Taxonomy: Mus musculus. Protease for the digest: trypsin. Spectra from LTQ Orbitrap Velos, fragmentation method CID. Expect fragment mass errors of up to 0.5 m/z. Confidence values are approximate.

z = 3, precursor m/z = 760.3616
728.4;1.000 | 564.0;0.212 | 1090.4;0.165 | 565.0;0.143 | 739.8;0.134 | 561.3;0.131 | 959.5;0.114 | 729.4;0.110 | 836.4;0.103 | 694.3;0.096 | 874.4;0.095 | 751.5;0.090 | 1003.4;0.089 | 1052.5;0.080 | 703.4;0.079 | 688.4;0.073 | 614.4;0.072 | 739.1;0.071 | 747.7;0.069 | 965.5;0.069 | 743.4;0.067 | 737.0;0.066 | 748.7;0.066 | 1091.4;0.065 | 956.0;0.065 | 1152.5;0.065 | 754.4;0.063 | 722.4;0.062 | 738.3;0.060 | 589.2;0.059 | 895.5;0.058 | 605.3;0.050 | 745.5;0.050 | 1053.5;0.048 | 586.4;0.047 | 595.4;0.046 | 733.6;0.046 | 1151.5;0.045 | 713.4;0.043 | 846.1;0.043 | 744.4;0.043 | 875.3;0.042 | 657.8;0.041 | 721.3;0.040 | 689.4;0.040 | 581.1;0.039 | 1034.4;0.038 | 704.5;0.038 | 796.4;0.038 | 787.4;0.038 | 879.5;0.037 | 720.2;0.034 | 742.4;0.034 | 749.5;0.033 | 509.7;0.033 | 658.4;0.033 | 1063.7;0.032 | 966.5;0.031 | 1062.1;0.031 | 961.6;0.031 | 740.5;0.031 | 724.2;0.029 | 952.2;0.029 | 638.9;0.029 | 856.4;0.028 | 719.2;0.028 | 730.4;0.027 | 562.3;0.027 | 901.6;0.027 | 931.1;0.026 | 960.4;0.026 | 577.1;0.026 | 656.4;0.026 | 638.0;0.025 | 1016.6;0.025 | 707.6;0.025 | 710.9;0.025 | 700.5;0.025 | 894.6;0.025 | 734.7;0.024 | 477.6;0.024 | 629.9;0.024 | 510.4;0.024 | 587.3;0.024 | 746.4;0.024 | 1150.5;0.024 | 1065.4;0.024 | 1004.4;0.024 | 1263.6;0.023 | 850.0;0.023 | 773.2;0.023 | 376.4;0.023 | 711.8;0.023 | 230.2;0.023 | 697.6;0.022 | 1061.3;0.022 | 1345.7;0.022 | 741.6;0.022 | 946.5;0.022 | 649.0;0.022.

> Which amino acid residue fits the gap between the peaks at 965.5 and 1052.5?
The gap is 87.0, which matches serine (S), residue mass 87.0.

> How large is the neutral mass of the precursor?
It comes to 2278.063 Da, via (m/z − 1.00728) × 3.

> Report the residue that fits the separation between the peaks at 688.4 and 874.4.
Observed difference: 186.0. Matching residue: tryptophan (W). Residue mass: 186.1.

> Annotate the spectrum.
589.2 is y4, 688.4 is y5 +V, 874.4 is y6 +W, 1090.4 is y8 +SE, 614.4 is y9(2+) +H, 657.8 is y10(2+) +S, 836.4 is b5, 965.5 is b6 +E, 1052.5 is b7 +S, 856.4 is y6-H2O, 694.3 is b10-H2O(2+), 1003.4 is b14(2+) or y7, 689.4 is y5 isotope, 875.3 is y6 isotope, 966.5 is b6 isotope, 1053.5 is b7 isotope, 1091.4 is y8 isotope

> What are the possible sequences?
1. [TMT6plex]-YTVQDESHSEWVSC[Nethylmaleimide]VR (0.99)

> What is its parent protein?
Small ribosomal subunit protein RACK1 (Rack1, P68040), residues 140 to 155.

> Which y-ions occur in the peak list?
y4, y5, y6, y8, y9 and y10.